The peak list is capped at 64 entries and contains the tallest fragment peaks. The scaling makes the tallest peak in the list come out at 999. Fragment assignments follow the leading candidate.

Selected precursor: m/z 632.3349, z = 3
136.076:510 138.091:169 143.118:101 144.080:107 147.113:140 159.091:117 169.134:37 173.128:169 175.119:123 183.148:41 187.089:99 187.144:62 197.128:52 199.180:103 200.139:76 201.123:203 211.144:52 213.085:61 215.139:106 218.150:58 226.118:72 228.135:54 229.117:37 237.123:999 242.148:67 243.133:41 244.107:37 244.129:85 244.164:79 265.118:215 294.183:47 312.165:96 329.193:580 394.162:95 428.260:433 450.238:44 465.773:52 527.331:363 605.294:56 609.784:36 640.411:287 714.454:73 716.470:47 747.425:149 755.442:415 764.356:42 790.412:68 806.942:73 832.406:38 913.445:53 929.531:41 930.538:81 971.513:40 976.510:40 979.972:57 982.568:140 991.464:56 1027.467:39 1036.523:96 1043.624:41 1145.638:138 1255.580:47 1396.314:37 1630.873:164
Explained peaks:
175.119 → y1 +R
329.193 → y3 +PG
428.260 → y4 +V
527.331 → y5 +V
640.411 → y6 +L
755.442 → y7 +D
982.568 → y9 +NI
1145.638 → y10 +Y
1630.873 → y14
265.118 → b2 +TY
394.162 → b3 +E
913.445 → b7
1027.467 → b8 +N
1255.580 → b10 +ID
312.165 → y3-NH3
806.942 → y14-H2O^2
237.123 → a2
169.134 → VP-CO internal
197.128 → VP internal
200.139 → NI-CO internal
201.123 → LD-CO internal
215.139 → EL-CO internal
228.135 → NI internal
229.117 → LD internal
243.133 → EL internal
244.129 → DK internal
136.076 → Y immonium
Top candidate: TYELDKYNIDLVVPGR
Probability: 99%
Modified residues: none
Calculated mass: 1893.9836 Da
Matched intensity: 67%
Bonds covered: 11 of 15
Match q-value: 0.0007
Measured neutral mass: 1893.983 Da
Stretches of unproven order: T1-Y2, L4-K6, P14-G15

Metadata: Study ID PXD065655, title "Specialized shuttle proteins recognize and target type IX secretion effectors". This sample is of Flavobacterium johnsoniae origin. The sample: strain: CJ1827 (streptomycin-resistant derivative of ATCC 17061); material: cell lysate; medium: Casitone Yeast Extract (CYE); extract: anti-GFP co-immunoprecipitation after DSSO cross-linking. Proteins were subjected to digestion with trypsin. Recorded on Q Exactive Plus. The software merged each recognised isotope cluster into one peak at charge 1.